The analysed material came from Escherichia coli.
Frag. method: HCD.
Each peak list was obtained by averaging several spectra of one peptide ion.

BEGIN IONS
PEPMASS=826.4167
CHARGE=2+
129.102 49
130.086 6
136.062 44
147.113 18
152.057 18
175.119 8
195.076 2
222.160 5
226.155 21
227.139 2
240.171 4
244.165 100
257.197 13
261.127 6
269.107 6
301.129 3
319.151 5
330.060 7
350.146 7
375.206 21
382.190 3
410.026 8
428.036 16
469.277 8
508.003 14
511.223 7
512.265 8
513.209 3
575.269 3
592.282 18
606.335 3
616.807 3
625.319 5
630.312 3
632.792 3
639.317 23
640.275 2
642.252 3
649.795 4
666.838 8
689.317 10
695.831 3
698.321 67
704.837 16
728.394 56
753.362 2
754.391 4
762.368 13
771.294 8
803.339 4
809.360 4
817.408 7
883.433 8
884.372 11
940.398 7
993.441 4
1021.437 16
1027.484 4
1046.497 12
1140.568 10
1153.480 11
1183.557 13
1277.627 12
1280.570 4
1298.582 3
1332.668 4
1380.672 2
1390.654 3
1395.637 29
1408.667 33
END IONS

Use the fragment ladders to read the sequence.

The neutral mass is 1650.819 Da for the 2+ precursor at m/z 826.4167.

Reading the y ions from the C-terminus, with water plus a proton (19.018) as the start:
y1 147.113: +128.095 = K
y2 244.165: +97.052 = P
y3 375.206: +131.041 = M
y4 512.265: +137.059 = H
y6 754.391: +242.126 = possibly E + L/I, or K + N
y7 883.433: +129.042 = E
y8 1046.497: +163.064 = Y
y9 1183.557: +137.060 = H
y10 1298.582: +115.025 = D
y11 1395.637: +97.055 = P
Going from the last y ion to the whole peptide (MH+): 256.19 = tentatively K + K

Reading from the N-terminal end, the b series starts at a proton (1.007):
b2 257.197: +256.190 = tentatively K + K
b4 469.277: +212.080 = possibly D + P
b5 606.335: +137.058 = H
b(n) 1027.484: +421.149 = an unread stretch
b(n) 1140.568: +113.084 = L/I
b(n) 1277.627: +137.059 = H
b(n) 1408.667: +131.040 = M
Remainder from the last b ion to MH+ minus water: 225.15 = possibly K + P

Given the precursor mass, the b ion at 1027.484 and the y ion at 754.391 break bonds that are 129.04 apart: E

Result: [256.190 Da]PDHYEELHMPK, incomplete where a mass is shown. L is written for L/I.

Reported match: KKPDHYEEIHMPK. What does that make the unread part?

The gap of 256.190 is KK, calculated 256.190.
Peptide mass: 1650.819 Da (calculated).

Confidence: 99%
Labelled peaks:
y_1-H2O 129.102
y_1-NH3 130.086
y_1 147.113
y_2-H2O 226.155
y_2-NH3 227.139
b_2-NH3 240.171
y_2 244.165
b_2 257.197
int. HM 269.107
int. HY 301.129
int. PDH 350.146
y_3 375.206
int. IHM 382.190
b_4 469.277
y_4 512.265
int. PDHY 513.209
y_9++ 592.282
b_5 606.335
b_10-H2O++ 630.312
b_10++ 639.317
int. PDHYE 642.252
y_10++ 649.795
y_11-H2O++ 689.317
b_11-H2O++ 695.831
y_11++ 698.321
b_11++ 704.837
b_12++ 753.362
y_6 754.391
y_12++ 762.368
int. PDHYEE 771.294
p-H2O++ 817.408
y_7 883.433
b_8 1027.484
y_8 1046.497
b_9 1140.568
y_9 1183.557
b_10 1277.627
y_10-H2O 1280.570
y_10 1298.582
a_11 1380.672
b_11-H2O 1390.654
y_11 1395.637
b_11 1408.667